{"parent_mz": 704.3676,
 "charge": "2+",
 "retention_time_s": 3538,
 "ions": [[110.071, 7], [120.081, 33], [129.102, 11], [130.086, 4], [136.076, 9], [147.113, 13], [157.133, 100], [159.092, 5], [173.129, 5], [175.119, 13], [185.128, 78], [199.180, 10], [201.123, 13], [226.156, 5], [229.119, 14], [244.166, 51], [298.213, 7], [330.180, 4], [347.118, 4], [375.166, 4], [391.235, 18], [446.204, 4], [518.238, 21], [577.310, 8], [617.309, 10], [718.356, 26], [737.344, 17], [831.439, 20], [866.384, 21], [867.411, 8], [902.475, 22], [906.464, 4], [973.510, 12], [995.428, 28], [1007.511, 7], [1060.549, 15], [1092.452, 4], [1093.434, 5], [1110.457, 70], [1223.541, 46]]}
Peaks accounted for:
imm(F)	120.081
y6+	718.356
y8+	902.475
y4+	518.238
y7+	831.439
y10+	1060.549
y1+	175.119
b2+	201.123
y9+	973.510
y5+	617.309
a2+	173.129
b3-H2O+	330.180
Assignment: LSFSAALTVPMDR, 99%
Mods: none
Monoisotopic mass: 1406.7228 Da
Observed mass: 1406.721 Da
Residues whose order the peaks leave open: L1-S2, P10-D12

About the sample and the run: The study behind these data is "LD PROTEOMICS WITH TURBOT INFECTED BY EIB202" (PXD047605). The sample originates from Scophthalmus maximus. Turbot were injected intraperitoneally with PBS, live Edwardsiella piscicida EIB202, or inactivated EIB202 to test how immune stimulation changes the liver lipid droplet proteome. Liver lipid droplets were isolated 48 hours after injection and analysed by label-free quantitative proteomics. Sample details: material: liver lipid droplets; time: 48 hours post-injection; treatment: PBS injection (control). Proteins were cut into peptides with trypsin. Measured on Q Exactive HF (HCD).